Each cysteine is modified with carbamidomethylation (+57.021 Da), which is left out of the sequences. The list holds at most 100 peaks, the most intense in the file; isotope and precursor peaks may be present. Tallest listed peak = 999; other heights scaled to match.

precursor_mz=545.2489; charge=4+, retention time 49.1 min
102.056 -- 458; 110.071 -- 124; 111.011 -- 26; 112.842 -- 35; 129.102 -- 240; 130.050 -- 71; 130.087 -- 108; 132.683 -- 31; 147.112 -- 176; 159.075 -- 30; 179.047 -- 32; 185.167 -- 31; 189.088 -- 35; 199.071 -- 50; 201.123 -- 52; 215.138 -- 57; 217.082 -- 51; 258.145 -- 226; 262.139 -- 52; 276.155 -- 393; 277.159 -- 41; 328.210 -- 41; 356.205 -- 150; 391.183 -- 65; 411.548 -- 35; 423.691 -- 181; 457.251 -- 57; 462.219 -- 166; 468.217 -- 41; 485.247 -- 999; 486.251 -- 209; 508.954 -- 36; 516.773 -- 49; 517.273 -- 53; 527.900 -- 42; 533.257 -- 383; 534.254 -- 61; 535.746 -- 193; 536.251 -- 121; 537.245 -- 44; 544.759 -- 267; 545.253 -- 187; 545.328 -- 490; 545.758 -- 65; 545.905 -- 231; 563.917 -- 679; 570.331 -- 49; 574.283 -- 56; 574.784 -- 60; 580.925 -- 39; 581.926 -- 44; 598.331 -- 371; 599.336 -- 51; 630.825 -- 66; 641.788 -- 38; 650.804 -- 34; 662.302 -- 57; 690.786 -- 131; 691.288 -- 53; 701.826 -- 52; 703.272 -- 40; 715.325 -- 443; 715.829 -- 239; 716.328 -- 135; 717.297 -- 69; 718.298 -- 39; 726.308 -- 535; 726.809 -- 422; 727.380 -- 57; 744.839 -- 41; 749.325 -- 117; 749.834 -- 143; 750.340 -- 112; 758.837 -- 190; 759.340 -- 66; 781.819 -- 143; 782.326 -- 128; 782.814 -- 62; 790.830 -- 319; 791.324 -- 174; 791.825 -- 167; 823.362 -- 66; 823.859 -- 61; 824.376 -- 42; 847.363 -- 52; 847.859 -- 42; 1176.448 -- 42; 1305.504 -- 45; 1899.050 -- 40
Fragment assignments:
y1 +K	147.112
y2 +E	276.155
y3 +D	391.183
y4 +A	462.219
y5 +A	533.257
y6 +E	662.302
y7 +S	749.325
y12^2	690.786
y13^2 +A	726.308
y14^2 +E	790.830
y15^2 +I	847.363
b3 +RQA	356.205
b4 +E	485.247
b5 +I	598.331
b6 +E	727.380
b11^2	650.804
b12^2 +E	715.325
b13^2 +S	758.837
b14^2 +E	823.362
y1-H2O	129.102
y1-NH3	130.087
y2-H2O	258.145
y13-H2O^2	717.297
y14-H2O^2	781.819
b4-NH3	468.217
b13-H2O^2	749.834
a3	328.210
a4	457.251
a5	570.331
ES-CO internal	189.088
ES-H2O internal	199.071
ES internal	217.082
Imm-E	102.056
y2 M+1	277.159
b4 M+1	486.251
b5 M+1	599.336
y12^2 M+1	691.288
b12^2 M+1	715.829
b12^2 M+2	716.328
y13^2 M+1	726.809
b13-H2O^2 M+1	750.340
b13^2 M+1	759.340
y14-H2O^2 M+1	782.326
b14^2 M+1	823.859
y15^2 M+1	847.859
Proposed sequence: RQAEIEAERCGESEAADEK
Match confidence: near certain
Competing matches: n/a
Mods: only the fixed ones
Elemental formula: C85H140N28O37S
Theoretical neutral mass: 2176.9655 Da
Precursor error: +0.5 ppm
Intensity explained: 65%
Cleavages seen: 13 of 18
Protein: Mediator of RNA polymerase II transcription subunit 12 (MED12, Q93074)
Residues: 532-550
Precursor neutral mass: 2176.966 Da
Order not fixed by the main ion series: R1-A3, E8-G11

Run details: The sample is from Homo sapiens. Conditions of this sample: material: colorectal tissue, microdissected cells (FFPE); clinical group: cancer. Proteolysis: trypsin. Dissociation method: HCD.